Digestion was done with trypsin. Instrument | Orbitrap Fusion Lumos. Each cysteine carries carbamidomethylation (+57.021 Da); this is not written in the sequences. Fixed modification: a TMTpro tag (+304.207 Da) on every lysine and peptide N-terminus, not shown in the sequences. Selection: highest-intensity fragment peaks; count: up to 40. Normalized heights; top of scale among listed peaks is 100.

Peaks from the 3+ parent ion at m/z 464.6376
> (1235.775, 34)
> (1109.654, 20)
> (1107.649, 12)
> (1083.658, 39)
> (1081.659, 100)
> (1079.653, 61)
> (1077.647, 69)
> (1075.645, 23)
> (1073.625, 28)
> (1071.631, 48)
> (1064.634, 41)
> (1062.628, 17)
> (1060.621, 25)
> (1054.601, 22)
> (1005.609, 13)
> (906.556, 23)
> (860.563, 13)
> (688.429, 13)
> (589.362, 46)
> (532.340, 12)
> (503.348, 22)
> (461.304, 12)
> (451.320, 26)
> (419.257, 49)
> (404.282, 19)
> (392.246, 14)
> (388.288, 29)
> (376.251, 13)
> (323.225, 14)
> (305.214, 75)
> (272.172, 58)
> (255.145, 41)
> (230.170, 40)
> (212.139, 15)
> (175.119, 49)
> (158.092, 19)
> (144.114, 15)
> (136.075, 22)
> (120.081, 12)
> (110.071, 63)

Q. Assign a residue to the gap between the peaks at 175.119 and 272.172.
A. The gap is 97.053, which matches proline (P), residue mass 97.053.

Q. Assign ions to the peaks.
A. 305.214: whole tag, 272.172: y2, 419.257: b1, 175.119: y1, 589.362: b3, 255.145: y2-17, 158.092: y1-17, 688.429: b4, 860.563: y5, 532.340: b2

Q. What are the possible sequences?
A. NLGVKPR
ID confidence: near certain, 99%

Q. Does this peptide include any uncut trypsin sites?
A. No.

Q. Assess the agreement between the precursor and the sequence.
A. The calculated m/z comes out at 464.6375, for an error of +0.3 ppm.

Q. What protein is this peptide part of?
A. Alpha-mannosidase 2 (Man2a1, P27046), residues 276 to 282.

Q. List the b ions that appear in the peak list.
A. b1, b2, b3 and b4.